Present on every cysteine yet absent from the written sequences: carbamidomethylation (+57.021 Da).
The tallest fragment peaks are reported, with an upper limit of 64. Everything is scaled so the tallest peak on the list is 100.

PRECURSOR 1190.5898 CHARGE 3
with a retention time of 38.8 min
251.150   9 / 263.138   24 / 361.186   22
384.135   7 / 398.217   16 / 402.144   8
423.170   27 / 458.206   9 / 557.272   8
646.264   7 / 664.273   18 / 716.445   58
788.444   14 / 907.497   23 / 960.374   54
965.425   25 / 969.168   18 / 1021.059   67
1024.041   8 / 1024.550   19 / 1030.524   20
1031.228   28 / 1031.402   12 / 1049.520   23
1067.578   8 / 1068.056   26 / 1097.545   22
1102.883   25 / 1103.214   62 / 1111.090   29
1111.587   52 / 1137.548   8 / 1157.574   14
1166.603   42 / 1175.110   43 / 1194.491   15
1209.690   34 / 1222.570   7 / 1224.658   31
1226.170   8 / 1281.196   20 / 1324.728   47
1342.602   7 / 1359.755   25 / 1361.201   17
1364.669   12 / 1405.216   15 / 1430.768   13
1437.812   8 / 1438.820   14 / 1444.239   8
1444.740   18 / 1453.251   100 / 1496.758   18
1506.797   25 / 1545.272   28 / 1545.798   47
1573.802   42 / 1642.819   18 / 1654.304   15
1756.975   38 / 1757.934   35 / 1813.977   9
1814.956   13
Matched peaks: 251.15 HI internal; 263.14 b2; 402.14 CGPS internal; 423.17 b3; 458.21 PSCL internal; 557.27 PSCLV internal; 646.26 b6-H2O; 664.27 b6; 716.45 y6; 1024.04 y18++; 1024.55 y18++ isotope; 1067.58 y19++; 1102.88 y30+++; 1103.21 y30+++ isotope; 1111.09 y20++; 1111.59 y20++ isotope; 1166.60 y21-NH3++; 1175.11 y21++; 1209.69 y10; 1224.66 y22++; 1281.20 y23++; 1324.73 y11; 1361.20 y24++; 1437.81 y12; 1438.82 y12 isotope; 1444.24 y26-H2O++; 1444.74 y26-NH3++; 1453.25 y26++; 1496.76 y27++; 1545.27 y28++; 1573.80 y29++
Rank 1: VYCGPSPSCLVQSSSLSNAHIDYTTKPAIIFR picked at isotope +1 (prob. 90%)
Modified residues: only the fixed ones
Calculated monoisotopic mass: 3567.7490 Da
Explained intensity: 55%
Taxon: Homo sapiens
Measured neutral mass: 3568.748 Da (M+1 peak)

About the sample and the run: The sample comes from Homo sapiens. Sample conditions: run type: fraction series; strain: Hep3B; material: cells; health: hepatocellular carcinoma; method: Q Exactive, data-dependent LC-MS/MS; fraction: fraction 16. Fragmentation was done with HCD.